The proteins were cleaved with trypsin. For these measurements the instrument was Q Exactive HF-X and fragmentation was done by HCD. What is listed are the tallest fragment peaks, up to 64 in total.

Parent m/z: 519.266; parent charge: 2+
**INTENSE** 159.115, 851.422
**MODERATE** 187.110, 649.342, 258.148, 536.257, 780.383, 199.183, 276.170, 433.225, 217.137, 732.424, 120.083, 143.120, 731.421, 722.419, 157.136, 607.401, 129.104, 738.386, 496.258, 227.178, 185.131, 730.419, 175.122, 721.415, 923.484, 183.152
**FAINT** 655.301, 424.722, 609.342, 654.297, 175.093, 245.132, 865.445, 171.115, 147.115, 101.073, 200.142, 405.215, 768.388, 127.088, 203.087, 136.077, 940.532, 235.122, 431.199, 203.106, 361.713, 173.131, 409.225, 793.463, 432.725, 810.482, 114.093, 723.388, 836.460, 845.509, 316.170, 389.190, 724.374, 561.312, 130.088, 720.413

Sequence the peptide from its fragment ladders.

Given a precursor m/z of 519.266 and a charge of 2+, the neutral mass equals 1036.517 Da.

Stepping through the y ions from the C-terminus, beginning from water plus a proton (19.018):
y1 175.122: +156.104 = R
y2 276.170: +101.048 = T
y3 405.215: +129.045 = E
y4 536.257: +131.042 = M
y5 649.342: +113.085 = L/I
y6 780.383: +131.041 = M
y7 851.422: +71.039 = A
What remains between the final y ion and the whole peptide (MH+)? 186.10 = a gap (could be S + V, in either order)

Starting from a proton (1.007), the b series reads from the N-terminus:
b2 187.110: +186.103 = a gap (could be S + V, in either order)
b3 258.148: +71.038 = A
b4 389.190: +131.042 = M

The steps fix <186.103>AMLMETR, where a mass stands for residues that they leave open. Leu and Ile weigh the same, so both are written L.

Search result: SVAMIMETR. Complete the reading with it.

186.103: SV, 186.100 by calculation
Peptide mass: 1036.505 Da (calculated).

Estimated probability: 0.99
Peak labels: y1 = 175.122, y2 = 276.170, y3 = 405.215, y4 = 536.257, y5 = 649.342, y6 = 780.383, y7 = 851.422, b2 = 187.110, b3 = 258.148, b4 = 389.190, y5-H2O 2+ = 316.170, a2 = 159.115, internal-VA-CO = 143.120, internal-VA = 171.115, internal-AM-CO = 175.093, internal-AM = 203.087